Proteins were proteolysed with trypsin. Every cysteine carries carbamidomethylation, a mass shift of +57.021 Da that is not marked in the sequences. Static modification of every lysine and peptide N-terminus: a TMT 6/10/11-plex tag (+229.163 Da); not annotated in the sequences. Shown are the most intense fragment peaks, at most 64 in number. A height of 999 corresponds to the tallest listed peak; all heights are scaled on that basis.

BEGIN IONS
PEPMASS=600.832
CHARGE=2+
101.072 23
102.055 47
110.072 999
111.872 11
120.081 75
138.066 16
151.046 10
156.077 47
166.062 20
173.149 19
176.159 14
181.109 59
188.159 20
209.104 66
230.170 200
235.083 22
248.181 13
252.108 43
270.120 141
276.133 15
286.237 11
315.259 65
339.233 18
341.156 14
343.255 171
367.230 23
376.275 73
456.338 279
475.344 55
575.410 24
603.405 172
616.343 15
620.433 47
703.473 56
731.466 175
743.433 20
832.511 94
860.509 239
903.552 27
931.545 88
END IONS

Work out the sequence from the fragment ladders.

From precursor m/z 600.832 and charge 2+, the neutral mass comes to 1199.649 Da.

With a proton (1.007) as the starting point, the b ladder from the N-terminus reads:
b1 343.255: +342.248 = L/I with the terminal +229.16
b2 456.338: +113.083 = L/I
b3 603.405: +147.067 = F
b4 731.466: +128.061 = Q
b5 860.509: +129.043 = E
b6 931.545: +71.036 = A
MH+ - H2O - last b ion: 251.10 = a mass that would fit H + N

Partial sequence: LLFQEA<251.10>. L stands for leucine or isoleucine, which have the same mass.

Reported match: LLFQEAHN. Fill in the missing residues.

The gap of 251.10 is HN, calculated 251.102.
The peptide's calculated mass is 1199.650 Da.

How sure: 98%
Fragment matches: imm. H (110.072); b2 (456.338); b5 (860.509); cleaved tag (230.170); b4 (731.466); b3 (603.405); b1 (343.255); y2 (270.120); a5 (832.511); b6 (931.545); imm. F (120.081); internal AH (209.104); a1 (315.259); internal AH-CO (181.109); a4 (703.473); imm. E (102.055); y2-H2O (252.108); a6 (903.552); a3 (575.410); imm. Q (101.072); internal FQ (276.133); y3 (341.156)